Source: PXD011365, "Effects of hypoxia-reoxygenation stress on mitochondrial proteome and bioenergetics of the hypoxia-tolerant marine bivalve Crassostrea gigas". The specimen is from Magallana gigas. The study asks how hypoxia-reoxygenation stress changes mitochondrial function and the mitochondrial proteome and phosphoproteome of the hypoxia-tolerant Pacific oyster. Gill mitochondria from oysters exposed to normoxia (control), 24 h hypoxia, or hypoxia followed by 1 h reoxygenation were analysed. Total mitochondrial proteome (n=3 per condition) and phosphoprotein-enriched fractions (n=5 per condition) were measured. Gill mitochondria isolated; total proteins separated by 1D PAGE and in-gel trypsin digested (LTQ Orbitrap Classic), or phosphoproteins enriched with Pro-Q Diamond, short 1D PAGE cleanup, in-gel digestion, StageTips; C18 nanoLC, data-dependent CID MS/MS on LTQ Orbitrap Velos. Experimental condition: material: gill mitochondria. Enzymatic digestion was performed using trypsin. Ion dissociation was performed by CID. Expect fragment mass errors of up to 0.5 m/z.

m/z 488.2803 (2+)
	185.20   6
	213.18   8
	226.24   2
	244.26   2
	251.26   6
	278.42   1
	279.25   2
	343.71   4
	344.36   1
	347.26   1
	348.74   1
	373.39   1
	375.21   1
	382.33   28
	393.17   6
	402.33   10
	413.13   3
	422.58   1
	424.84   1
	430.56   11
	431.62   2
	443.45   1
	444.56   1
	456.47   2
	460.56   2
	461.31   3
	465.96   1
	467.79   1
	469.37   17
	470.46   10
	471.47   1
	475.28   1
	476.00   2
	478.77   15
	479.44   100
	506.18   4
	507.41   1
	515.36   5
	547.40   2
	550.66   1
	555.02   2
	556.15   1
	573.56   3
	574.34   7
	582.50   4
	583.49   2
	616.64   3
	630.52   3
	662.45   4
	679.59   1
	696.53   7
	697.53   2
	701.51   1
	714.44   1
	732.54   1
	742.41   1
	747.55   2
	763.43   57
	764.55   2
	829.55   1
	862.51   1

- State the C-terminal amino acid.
  It is lysine (K).

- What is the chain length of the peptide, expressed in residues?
  Residue count: 9.

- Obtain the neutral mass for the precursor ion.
  974.546 Da = 2 × (m/z − 1.00728).

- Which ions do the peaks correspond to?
  185.20 a2; 213.18 b2; 382.33 y7 2+; 402.33 y4; 461.31 b4; 479.44 p-H2O 2+; 515.36 y5; 574.34 b5; 662.45 y6; 763.43 y7; 764.55 y7 iso1

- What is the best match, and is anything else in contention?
  IVTM[Oxidation]LPASK, 0.99

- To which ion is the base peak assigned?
  The signal at m/z 479.44 is annotated p-H2O 2+: the whole peptide after loss of water.